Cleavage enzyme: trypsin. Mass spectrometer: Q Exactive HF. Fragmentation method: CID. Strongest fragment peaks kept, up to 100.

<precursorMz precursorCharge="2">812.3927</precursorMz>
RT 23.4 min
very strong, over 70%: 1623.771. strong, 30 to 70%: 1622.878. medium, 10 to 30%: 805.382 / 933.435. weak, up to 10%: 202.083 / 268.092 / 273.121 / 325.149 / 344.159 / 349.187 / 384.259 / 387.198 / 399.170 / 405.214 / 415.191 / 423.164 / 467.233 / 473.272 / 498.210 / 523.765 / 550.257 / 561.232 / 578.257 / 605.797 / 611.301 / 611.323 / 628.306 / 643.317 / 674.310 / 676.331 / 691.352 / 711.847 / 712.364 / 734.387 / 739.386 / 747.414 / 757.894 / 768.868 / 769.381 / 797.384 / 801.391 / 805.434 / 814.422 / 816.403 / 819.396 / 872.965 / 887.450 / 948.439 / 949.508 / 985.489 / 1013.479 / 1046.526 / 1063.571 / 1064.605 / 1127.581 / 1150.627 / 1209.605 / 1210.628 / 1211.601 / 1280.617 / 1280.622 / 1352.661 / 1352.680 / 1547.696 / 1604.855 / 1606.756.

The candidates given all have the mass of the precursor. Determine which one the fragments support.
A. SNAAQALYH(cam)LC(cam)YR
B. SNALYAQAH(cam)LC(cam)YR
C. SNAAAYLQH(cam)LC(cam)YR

Candidate C. Count of matched b and y ions: 12 for A, 10 for B and 19 for C.

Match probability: 0.90
Peak identities:
498.210  y3
611.301  y4
805.382  y5
933.435  y6
1046.526  y7
523.765  y7++
1209.605  y8
1280.622  y9
676.331  y10++
711.847  y11++
768.868  y12++
202.083  b2
273.121  b3
344.159  b4
415.191  b5
578.257  b6
691.352  b7
819.396  b8
1013.479  b9
561.232  b6-NH3
674.310  b7-NH3
801.391  b8-H2O
387.198  a5
985.489  a9
1623.771  p
405.214  int YLQ